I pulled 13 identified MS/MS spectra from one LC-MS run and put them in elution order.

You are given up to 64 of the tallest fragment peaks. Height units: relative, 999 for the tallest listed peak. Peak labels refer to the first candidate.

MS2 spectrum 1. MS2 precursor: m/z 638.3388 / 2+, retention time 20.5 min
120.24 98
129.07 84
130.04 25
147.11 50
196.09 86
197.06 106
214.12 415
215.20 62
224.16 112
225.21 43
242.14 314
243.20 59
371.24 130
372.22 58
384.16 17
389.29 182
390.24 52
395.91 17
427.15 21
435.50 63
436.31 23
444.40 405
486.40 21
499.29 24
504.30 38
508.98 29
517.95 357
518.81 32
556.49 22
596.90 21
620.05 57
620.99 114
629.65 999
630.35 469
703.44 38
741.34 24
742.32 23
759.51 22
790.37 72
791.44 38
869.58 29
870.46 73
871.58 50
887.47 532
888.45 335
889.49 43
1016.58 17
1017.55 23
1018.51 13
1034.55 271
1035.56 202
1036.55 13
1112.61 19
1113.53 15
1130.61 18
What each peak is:
147.11 → y1 +K
504.30 → y4 +DNQ
703.44 → y6 +AK
790.37 → y7 +S
887.47 → y8 +P
1034.55 → y9 +F
517.95 → y9++
242.14 → b2 +QI
486.40 → b4 +FP
129.07 → y1-H2O
1016.58 → y9-H2O
1017.55 → y9-NH3
1130.61 → y10-NH3
224.16 → b2-H2O
1112.61 → b10-NH3
214.12 → a2
371.24 → b3-H2O or y3-H2O
389.29 → y3 or b3
444.40 → y8++ or b8++
629.65 → parent-H2O++
120.24 → F immonium
791.44 → y7 13C
888.45 → y8 13C
1018.51 → y9-NH3 13C
1035.56 → y9 13C
1113.53 → b10-NH3 13C
Ranking:
1) QIFPSAKDNQK (very high, 99%)
Explained intensity: 74%; Cleavages seen: 6 of 10; Order not fixed by the main ion series: Q1-I2, A6-K7, D8-Q10

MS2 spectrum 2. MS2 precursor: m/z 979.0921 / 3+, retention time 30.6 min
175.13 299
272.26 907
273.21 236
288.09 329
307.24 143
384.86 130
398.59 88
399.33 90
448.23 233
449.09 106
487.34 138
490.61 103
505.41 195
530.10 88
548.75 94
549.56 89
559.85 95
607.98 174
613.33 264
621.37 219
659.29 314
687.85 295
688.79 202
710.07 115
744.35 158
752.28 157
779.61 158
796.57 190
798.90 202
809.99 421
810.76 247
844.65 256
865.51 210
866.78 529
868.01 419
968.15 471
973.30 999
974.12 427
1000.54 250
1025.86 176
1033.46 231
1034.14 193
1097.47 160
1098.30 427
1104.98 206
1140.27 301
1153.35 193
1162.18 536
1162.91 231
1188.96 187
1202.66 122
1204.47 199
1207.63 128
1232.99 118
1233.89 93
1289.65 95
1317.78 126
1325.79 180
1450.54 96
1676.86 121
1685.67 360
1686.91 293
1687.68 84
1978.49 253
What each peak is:
175.13 → y1 +R
288.09 → y2 +I
613.33 → y5 +PVE
307.24 → y5++
1000.54 → y8 +EEE
1202.66 → y10 +TT
1676.86 → y14
1207.63 → y20++
659.29 → b5
398.59 → b6++ +H
448.23 → b7++ +V
505.41 → b8++ +N
548.75 → b9++ +S
687.85 → b11++ +YD
752.28 → b12++ +E
809.99 → b13++ +D
968.15 → b16++ +DTT
1097.47 → b18++ +EE
1162.18 → b19++ +E
973.30 → parent-H2O+++
Ranking:
1) SDRYHHVNSYDEDDTTEEEPVEIR (very high, 99%)
Explained intensity: 37%; Cleavages seen: 16 of 23; Order not fixed by the main ion series: S1-Y4, P20-E22

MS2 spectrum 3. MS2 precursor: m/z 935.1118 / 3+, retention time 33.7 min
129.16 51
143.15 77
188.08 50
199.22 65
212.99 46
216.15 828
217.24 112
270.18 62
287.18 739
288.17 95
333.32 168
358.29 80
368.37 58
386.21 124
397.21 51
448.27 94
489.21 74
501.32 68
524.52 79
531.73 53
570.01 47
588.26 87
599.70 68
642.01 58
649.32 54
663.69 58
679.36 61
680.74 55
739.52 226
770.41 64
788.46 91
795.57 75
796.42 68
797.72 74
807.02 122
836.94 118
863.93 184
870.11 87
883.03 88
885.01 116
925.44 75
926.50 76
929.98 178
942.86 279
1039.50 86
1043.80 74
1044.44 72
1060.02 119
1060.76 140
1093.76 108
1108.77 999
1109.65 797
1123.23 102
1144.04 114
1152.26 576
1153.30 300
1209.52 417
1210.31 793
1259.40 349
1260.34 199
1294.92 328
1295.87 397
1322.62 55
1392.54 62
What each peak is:
333.32 → y2 +WK
448.27 → y3 +D
1322.62 → y11
642.01 → y16+++
1060.02 → y18++ +PV
1108.77 → y19++ +P
739.52 → y19+++
1152.26 → y20++ +S
1209.52 → y21++ +D
807.02 → y21+++
1259.40 → y22++ +V
1294.92 → y23++ +A
216.15 → b2 +SQ
287.18 → b3 +A
386.21 → b4 +V
501.32 → b5 +D
588.26 → b6 +S
129.16 → y1-H2O
199.22 → b2-NH3
270.18 → b3-NH3
368.37 → b4-H2O
188.08 → a2
358.29 → a4
1039.50 → a11
Ranking:
1) SQAVDSPPVSVNHYSANSHQHIDWK (high, 90%)
Explained intensity: 51%; Cleavages seen: 10 of 24; Order not fixed by the main ion series: S1-Q2, P8-V9, S10-Y14, S15-I22, W24-K25

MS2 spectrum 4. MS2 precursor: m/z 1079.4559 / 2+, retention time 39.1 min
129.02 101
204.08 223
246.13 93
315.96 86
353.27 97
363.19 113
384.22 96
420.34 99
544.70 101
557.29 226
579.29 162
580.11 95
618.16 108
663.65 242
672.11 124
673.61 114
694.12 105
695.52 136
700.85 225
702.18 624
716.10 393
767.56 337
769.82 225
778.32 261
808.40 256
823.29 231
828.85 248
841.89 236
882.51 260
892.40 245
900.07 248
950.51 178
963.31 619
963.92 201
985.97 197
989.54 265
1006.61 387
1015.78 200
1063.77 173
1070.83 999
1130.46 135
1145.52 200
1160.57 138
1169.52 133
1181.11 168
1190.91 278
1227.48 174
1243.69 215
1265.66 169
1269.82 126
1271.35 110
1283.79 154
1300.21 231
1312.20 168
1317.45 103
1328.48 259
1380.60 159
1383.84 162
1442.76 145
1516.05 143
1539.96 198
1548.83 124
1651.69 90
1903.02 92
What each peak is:
363.19 → y3 +ESK
579.29 → y5 +SE
716.10 → y6 +H
1380.60 → y12
900.07 → y15++ +RFD
778.32 → b6
1442.76 → b12
963.31 → b16++
1006.61 → b17++ +S
129.02 → y1-H2O
1070.83 → parent-H2O++
Ranking:
1) LMDRFDFGEDSEHSEESK (high, 90%)
Explained intensity: 27%; Cleavages seen: 7 of 17; Order not fixed by the main ion series: L1-D3, R4-D6, F7-E12, S14-E15

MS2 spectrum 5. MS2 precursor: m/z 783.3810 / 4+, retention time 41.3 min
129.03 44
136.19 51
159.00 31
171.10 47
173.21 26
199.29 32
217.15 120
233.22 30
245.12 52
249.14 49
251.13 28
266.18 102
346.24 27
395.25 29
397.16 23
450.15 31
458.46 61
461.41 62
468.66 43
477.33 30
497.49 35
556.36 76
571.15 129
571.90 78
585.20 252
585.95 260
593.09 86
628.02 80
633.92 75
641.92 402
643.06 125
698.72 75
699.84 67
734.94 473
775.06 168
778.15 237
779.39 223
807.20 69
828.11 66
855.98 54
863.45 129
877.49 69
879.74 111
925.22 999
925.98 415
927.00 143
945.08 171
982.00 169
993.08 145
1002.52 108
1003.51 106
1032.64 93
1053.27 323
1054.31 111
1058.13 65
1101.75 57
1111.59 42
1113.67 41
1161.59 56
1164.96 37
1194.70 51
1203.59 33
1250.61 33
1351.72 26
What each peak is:
458.46 → y8++
925.22 → y17++
982.00 → y18++ +L
266.18 → b2 +HQ
395.25 → b3 +E
1032.64 → b9
585.20 → b10++ +H
641.92 → b11++ +L
136.19 → Y immonium
Ranking:
1) HQETYGSTQHLPYSEVVTSAPGTMTRPR (high, 90%)
Explained intensity: 29%; Cleavages seen: 6 of 27; Order not fixed by the main ion series: H1-Q2, T4-Q9, P12-A20, P21-R28

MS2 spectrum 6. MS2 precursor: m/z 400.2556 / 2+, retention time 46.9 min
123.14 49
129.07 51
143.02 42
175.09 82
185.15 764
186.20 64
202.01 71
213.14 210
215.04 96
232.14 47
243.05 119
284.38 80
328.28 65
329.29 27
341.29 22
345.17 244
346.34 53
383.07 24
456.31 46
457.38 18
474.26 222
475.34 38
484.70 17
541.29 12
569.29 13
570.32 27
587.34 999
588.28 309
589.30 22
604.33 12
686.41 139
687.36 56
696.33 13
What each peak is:
175.09 → y1 +R
232.14 → y2 +G
345.17 → y3 +L
474.26 → y4 +E
587.34 → y5 +L
686.41 → y6 +V
213.14 → b2 +LV
215.04 → y2-NH3
328.28 → y3-NH3
456.31 → y4-H2O
569.29 → y5-H2O
570.32 → y5-NH3
185.15 → a2
457.38 → y4-H2O 13C
475.34 → y4 13C
588.28 → y5 13C
687.36 → y6 13C
Ranking:
1) LVLELGR (very high, 98%)
Explained intensity: 83%; Cleavages seen: 6 of 6; Order not fixed by the main ion series: none

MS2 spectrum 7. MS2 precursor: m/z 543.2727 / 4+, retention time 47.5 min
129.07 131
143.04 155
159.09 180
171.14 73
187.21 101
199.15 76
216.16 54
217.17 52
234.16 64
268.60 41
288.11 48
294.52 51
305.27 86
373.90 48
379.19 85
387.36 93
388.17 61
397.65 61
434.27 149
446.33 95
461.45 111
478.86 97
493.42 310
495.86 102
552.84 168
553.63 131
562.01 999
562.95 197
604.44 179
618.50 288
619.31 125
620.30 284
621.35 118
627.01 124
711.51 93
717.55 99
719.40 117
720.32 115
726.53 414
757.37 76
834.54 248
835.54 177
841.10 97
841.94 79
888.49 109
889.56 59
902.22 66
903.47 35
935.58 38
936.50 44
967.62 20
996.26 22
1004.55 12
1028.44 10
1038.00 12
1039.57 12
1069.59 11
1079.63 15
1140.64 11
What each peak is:
234.16 → y2 +SK
305.27 → y3 +A
434.27 → y4 +E
620.30 → y5 +W
719.40 → y6 +V
834.54 → y7 +D
935.58 → y8 +T
387.36 → b3 +TER
461.45 → b7++
562.01 → b9++ +SN
618.50 → b10++ +I
446.33 → b11+++ +T
726.53 → b12++ +D
129.07 → y1-H2O
216.16 → y2-H2O
288.11 → y3-NH3
757.37 → b6-NH3
903.47 → b7-H2O
552.84 → b9-H2O++
717.55 → b12-H2O++
159.09 → W immonium
621.35 → y5 13C
Ranking:
1) TERHHLFSNITDVWEASK (very high, 99%)
Explained intensity: 56%; Cleavages seen: 10 of 17; Order not fixed by the main ion series: T1-R3, H4-F7, S8-N9, S17-K18

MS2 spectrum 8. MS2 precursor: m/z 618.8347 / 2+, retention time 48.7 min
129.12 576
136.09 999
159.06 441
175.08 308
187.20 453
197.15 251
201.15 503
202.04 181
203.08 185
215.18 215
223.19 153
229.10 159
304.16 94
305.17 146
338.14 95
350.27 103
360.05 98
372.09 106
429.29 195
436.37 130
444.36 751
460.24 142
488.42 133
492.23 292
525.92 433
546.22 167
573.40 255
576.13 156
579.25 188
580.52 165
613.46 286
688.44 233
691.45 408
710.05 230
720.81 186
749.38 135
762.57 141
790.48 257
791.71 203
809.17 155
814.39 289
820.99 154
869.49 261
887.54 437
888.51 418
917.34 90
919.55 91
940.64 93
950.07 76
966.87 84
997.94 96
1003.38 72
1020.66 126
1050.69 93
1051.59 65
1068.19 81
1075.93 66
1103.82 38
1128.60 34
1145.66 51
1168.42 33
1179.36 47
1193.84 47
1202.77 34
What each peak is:
492.23 → y4
691.45 → y7 +AGA
790.48 → y8 +V
887.54 → y9 +P
444.36 → y9++
1050.69 → y10 +Y
525.92 → y10++
187.20 → b2 +SV
350.27 → b3 +Y
546.22 → b5 +PV
129.12 → y1-H2O
869.49 → y9-H2O
429.29 → b4-H2O
159.06 → a2
136.09 → Y immonium
1051.59 → y10 13C
Ranking:
1) SVYPVAGAPTFK (high, 90%)
Explained intensity: 45%; Cleavages seen: 5 of 11; Order not fixed by the main ion series: S1-V2, A6-A8, P9-K12

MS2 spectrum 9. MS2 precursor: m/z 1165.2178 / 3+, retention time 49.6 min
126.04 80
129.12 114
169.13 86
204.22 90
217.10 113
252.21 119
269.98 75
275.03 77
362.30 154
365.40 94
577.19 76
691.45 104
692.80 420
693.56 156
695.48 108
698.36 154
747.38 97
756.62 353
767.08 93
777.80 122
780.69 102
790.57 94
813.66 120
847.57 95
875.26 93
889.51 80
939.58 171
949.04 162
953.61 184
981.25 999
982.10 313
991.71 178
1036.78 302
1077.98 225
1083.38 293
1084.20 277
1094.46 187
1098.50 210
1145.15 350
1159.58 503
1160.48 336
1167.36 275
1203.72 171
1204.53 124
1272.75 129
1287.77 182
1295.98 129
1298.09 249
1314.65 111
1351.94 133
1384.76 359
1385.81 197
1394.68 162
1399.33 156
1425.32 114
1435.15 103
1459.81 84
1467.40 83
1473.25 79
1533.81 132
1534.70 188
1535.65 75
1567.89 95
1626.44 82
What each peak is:
275.03 → y2 +QK
362.30 → y3 +S
691.45 → y6 +DIT
1287.77 → y12
1384.76 → y13 +P
981.25 → y18++
1298.09 → y24++
1467.40 → y27++ +HDS
1036.78 → y29+++ +SS
698.36 → b7
813.66 → b8 +D
1203.72 → b12
1533.81 → b15 +SQD
991.71 → b19++
1459.81 → b28++
129.12 → y1-H2O
1272.75 → b13-H2O
692.80 → y19+++ or y13++
1159.58 → parent-H2O+++
1204.53 → b12 13C
1385.81 → y13 13C
Ranking:
1) LSSVSSHDSGFVSQDPTYSKPPSPMPSDITSQK (high, 90%)
Explained intensity: 43%; Cleavages seen: 14 of 32; Order not fixed by the main ion series: L1-V4, G10-V12, S13-D15, P16-S19, P22-S27, I29-T30, Q32-K33

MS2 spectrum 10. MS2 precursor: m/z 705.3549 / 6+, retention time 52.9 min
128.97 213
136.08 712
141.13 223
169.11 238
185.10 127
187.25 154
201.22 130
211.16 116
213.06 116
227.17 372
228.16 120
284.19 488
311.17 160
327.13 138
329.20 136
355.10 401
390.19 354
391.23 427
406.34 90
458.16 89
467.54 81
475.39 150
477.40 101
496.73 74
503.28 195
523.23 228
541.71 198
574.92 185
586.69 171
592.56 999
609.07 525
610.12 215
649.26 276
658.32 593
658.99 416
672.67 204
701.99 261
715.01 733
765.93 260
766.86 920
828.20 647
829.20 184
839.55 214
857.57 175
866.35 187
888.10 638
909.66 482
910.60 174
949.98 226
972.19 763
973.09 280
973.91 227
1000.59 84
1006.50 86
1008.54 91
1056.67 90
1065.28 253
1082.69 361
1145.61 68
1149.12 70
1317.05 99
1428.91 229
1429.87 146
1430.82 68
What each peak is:
391.23 → y3 +PFK
839.55 → y15++
888.10 → y16++ +P
972.19 → y18++ +PA
1065.28 → y20++ +DA
1149.12 → y22++ +PA
766.86 → y22+++
201.22 → b2 +SL
609.07 → b12++
658.32 → b13++ +V
1428.91 → b14 +L
715.01 → b14++
828.20 → b16++ +PE
909.66 → b17++ +Y
136.08 → Y immonium
1429.87 → b14 13C
Ranking:
1) SLHTASPSHGIQVLPEYLPADAPAPDQTDSSGQKKPDPFK (high, 90%)
Explained intensity: 43%; Cleavages seen: 12 of 39; Order not fixed by the main ion series: S1-L2, H3-Q12, P15-E16, P19-A20, D21-A22, P23-A24, D26-D37, P38-K40

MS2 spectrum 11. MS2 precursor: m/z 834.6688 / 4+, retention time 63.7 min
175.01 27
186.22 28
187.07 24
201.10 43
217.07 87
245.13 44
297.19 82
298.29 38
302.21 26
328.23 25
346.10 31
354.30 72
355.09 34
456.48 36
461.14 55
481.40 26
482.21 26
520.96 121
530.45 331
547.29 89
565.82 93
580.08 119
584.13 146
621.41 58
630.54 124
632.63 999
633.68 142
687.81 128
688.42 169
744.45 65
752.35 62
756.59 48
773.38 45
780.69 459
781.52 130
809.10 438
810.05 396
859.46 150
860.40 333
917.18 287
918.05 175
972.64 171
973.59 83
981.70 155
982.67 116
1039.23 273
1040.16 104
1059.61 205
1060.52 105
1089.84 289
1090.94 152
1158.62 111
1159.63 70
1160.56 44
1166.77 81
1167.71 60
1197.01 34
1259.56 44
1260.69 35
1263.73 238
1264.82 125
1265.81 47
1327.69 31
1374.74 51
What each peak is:
175.01 → y1 +R
547.29 → y5
972.64 → y9
1166.77 → y11 +PP
584.13 → y11++
1263.73 → y12 +P
632.63 → y12++
780.69 → y15++ +PAQ
520.96 → y15+++
809.10 → y16++ +G
859.46 → y17++ +T
917.18 → y18++ +D
981.70 → y19++ +E
1039.23 → y20++ +D
1089.84 → y21++ +T
1197.01 → y23++ +DV
245.13 → b2 +FP
744.45 → b6
1059.61 → b9 +LSD
530.45 → b9++
1158.62 → b10 +V
580.08 → b10++
1259.56 → b11 +T
630.54 → b11++
1374.74 → b12 +D
752.35 → b13++ +E
860.40 → b15++ +DT
217.07 → a2
973.59 → y9 13C
1060.52 → b9 13C
1159.63 → b10 13C
1167.71 → y11 13C
1260.69 → b11 13C
1264.82 → y12 13C
Ranking:
1) FPVREDLSDVTDEDTGPAQPPPPSKLPGAFR (very high, 99%)
Explained intensity: 71%; Cleavages seen: 16 of 30; Order not fixed by the main ion series: F1-P2, V3-D6, L7-S8, P17-Q19, P23-L26, P27-F30

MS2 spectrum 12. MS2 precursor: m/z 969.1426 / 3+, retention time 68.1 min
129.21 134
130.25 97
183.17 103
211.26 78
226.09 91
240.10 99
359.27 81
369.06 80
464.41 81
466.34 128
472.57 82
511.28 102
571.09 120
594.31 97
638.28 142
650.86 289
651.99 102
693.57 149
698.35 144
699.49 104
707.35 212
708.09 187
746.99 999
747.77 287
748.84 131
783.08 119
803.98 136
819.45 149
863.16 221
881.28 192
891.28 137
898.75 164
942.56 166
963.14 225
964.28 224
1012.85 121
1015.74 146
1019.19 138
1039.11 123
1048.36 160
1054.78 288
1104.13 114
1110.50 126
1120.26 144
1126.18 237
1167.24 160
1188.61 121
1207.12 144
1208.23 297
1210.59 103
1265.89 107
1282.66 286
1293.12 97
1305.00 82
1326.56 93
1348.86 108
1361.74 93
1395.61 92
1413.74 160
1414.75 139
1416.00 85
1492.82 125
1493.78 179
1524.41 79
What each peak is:
466.34 → y4
638.28 → y6 +GD
881.28 → y8 +QD
1110.50 → y10 +QT
1395.61 → y13 +LGD
698.35 → y13++
746.99 → y14++ +P
1210.59 → y22++
594.31 → b10++
650.86 → b11++ +L
1413.74 → b12 +L
707.35 → b12++
898.75 → b16++
240.10 → b2-H2O
369.06 → b3-H2O
359.27 → a3
1282.66 → y12 or b11-H2O
1492.82 → y14 or b13-H2O
1414.75 → b12 13C
Ranking:
1) EKEVIMRADDLLPLGDQTQDGDFGSR (high, 90%)
Explained intensity: 37%; Cleavages seen: 9 of 25; Order not fixed by the main ion series: E1-V4, I5-D10, L14-D16, Q17-T18, Q19-D20, G21-D22, F23-R26

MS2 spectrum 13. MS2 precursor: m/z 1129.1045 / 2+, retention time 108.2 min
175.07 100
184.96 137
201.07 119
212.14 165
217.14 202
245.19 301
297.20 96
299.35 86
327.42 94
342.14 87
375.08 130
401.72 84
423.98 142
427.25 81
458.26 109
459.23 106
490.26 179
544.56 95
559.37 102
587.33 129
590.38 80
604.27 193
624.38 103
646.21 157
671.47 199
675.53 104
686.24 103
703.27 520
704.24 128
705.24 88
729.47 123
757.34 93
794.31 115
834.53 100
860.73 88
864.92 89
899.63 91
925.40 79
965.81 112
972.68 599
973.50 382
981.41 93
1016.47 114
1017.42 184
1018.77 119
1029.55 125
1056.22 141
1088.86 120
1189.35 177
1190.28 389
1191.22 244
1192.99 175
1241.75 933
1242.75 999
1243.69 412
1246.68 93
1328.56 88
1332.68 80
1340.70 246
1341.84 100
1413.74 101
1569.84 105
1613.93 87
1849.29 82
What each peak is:
175.07 → y1 +R
458.26 → y4 +LGL
729.47 → y7 +LSA
544.56 → y10++ +NLM
1241.75 → y12 +PG
1340.70 → y13 +V
1569.84 → y15 +DN
972.68 → y18++ +PNY
201.07 → b2 +VT
1016.47 → b9
1341.84 → y13 13C
Ranking:
1) VTLPNYDNVPGNLMLSALGLR (very high, 99%)
Explained intensity: 23%; Cleavages seen: 9 of 20; Order not fixed by the main ion series: V1-T2, P4-Y6, D7-N8, P10-G11, N12-M14, L15-A17, L18-L20

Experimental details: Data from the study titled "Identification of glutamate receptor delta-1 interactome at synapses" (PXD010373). Organism(s): Mus musculus. The study maps proteins that bind the glutamate receptor delta-1 (GluD1) at developing synapses, to explain how it organises inhibitory synapses. GluD1 was immunoprecipitated from synaptic membrane fractions of postnatal day 15 mouse brains in three independent replicates, each compared with a control pull-down using total rabbit IgG. Sample conditions: strain: Swiss; material: brain synaptic membrane fraction; time: postnatal day 15; extract: immunoprecipitation, on-bead tryptic digest. Proteolysis: trypsin. How were the spectra acquired? On Orbitrap Fusion Lumos, using HCD. Fragment masses are of low resolution, good to about 0.5 m/z.